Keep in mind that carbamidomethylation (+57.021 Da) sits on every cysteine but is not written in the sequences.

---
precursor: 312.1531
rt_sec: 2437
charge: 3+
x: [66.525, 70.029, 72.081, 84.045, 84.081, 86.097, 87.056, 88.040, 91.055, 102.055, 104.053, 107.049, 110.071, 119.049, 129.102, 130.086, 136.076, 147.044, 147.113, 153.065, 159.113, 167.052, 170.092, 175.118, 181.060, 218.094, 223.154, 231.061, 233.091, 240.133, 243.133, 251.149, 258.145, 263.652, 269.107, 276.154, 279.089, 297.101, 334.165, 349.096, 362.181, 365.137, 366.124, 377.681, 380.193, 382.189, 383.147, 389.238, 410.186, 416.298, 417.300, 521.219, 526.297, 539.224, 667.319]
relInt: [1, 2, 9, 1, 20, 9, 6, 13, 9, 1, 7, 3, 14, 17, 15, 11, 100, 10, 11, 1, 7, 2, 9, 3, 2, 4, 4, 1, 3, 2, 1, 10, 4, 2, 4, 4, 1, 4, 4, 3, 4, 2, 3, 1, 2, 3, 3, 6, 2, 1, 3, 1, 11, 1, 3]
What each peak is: {"147.113": "y1", "276.154": "y2", "389.238": "y3", "526.297": "y4", "263.652": "y4^2", "129.102": "y1-18", "130.086": "y1-17", "258.145": "y2-18", "377.681": "y6-17^2", "223.154": "HL-28 internal", "243.133": "LE internal", "251.149": "HL internal", "269.107": "MH internal", "362.181": "HLE-18 internal", "380.193": "HLE internal", "382.189": "MHL internal", "383.147": "NMH internal", "84.045": "immonium E-18", "84.081": "immonium K-17", "86.097": "immonium L/I", "87.056": "immonium N", "102.055": "immonium E", "104.053": "immonium M", "110.071": "immonium H", "136.076": "immonium Y"}
Assignment: YNMHLEK (0.95)
Modifications: none | Precursor error: -0.4 ppm | Residues the ladder does not order: Y1-M3

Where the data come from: The digest was prepared with trypsin. Instrument of acquisition: Q Exactive Plus.